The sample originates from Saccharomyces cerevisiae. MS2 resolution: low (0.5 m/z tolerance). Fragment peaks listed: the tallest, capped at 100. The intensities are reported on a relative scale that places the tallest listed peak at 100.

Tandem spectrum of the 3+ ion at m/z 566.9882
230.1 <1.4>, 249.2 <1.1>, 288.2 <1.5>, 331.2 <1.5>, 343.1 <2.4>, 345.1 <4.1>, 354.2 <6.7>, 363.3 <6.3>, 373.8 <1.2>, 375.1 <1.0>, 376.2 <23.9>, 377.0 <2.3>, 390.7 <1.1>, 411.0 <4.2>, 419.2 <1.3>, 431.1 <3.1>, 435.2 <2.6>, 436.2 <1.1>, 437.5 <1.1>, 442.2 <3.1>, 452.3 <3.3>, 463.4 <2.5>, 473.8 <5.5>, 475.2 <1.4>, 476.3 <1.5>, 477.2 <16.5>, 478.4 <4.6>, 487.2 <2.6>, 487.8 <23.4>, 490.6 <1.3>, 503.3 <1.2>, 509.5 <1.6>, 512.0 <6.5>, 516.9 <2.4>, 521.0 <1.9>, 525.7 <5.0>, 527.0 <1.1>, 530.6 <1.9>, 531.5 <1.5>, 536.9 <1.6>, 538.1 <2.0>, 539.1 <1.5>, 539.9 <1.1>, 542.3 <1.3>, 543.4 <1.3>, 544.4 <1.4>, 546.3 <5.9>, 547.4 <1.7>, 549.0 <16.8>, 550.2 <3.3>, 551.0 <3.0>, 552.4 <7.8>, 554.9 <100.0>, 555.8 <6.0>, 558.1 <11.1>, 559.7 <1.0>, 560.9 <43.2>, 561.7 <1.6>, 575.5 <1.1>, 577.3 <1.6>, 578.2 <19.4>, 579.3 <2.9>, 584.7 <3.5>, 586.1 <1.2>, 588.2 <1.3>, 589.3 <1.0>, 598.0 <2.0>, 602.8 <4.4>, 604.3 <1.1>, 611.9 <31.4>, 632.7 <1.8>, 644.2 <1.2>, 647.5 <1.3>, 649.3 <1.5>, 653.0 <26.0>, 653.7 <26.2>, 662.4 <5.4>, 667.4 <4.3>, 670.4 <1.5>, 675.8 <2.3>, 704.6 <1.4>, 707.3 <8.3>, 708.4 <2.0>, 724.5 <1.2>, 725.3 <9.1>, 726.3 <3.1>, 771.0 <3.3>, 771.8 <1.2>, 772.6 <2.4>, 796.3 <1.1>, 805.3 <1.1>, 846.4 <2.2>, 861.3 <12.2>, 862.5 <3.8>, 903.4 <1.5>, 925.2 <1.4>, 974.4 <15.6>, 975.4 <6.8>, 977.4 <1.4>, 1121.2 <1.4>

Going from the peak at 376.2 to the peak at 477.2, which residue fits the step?
The observed gap, 101.0, agrees with the residue mass of threonine (T), 101.0.

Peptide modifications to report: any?
Yes: a TMT 6/10/11-plex tag on the N-terminus, carbamidomethylation on C5 and a TMT 6/10/11-plex tag on K11.

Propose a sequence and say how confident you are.
(tmt)-IVGSC(cam)DIFTTK(tmt)
Confidence in the match: 99%

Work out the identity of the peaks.
ion	m/z
b1	343.1
y4^2	363.3
y1	376.2
y1 13C	377.0
b6^2	431.1
b2	442.2
y2	477.2
b7^2	487.8
precursor-H2O^3	560.9
y3	578.2
y3 13C	579.3
b9-H2O^2	602.8
b9^2	611.9
b10-H2O^2 or b10-NH3^2	653.7
b10^2	662.4
y4-H2O	707.3
y4-H2O 13C	708.4
y4	725.3
y4 13C	726.3
b6	861.3
b6 13C	862.5
b7	974.4
b7 13C	975.4